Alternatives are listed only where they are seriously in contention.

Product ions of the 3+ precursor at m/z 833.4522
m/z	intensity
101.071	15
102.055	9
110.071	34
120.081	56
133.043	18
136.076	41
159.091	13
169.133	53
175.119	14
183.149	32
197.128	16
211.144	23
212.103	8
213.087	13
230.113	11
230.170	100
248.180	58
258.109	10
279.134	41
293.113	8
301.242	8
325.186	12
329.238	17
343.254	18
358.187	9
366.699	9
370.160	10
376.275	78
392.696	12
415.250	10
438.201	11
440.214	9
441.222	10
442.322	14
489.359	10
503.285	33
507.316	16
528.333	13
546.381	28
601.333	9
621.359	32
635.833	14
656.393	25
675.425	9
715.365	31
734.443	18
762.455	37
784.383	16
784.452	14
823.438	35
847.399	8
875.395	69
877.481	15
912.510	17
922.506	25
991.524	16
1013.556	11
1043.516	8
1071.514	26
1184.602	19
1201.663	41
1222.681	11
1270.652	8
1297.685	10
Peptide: [TMT6plex]-IC[Carbamidomethyl]PDC[Carbamidomethyl]PVLLPLNDSEGLK[TMT6plex] - 99%
Modifications: a TMT 6/10/11-plex tag on the N-terminus, carbamidomethylation on C2, carbamidomethylation on C5 and a TMT 6/10/11-plex tag on K18; Chemical formula: C104[13C]8H186N24[15N]2O33S2; Precursor mass error: +0.9 ppm; Bond coverage: 14 of 17; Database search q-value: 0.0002; Source protein: Cystatin domain-containing protein (LOC109194353, A0A669BRP4); Position in protein: 80-97; Taxon: Oreochromis niloticus; Measured neutral mass: 2497.335 Da; Order not shown by the fragments: P3-D4, P6-V7, P10-L11
Marked peaks:
tag ion 230.170
y1+ 376.275
b5+ 875.395
y9+ 1201.663
y5+ 762.455
b2+ 503.285
b4+ 715.365
y3+ 546.381
b7+ 1071.514
b8+ 1184.602
immonium C(cam) 133.043
b1+ 343.254
y7+ 991.524
y6+ 877.481
internal PLN 325.186
y2+ 489.359
b9+ 1297.685
y9++ 601.333
y4+ 675.425
immonium E 102.055
internal PLND 440.214
a7+ 1043.516
a5+ 847.399

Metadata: Sampled organism(s): Oreochromis niloticus niloticus. Protease used: trypsin. The mass spectrometer used was Q Exactive, with HCD as the fragmentation method.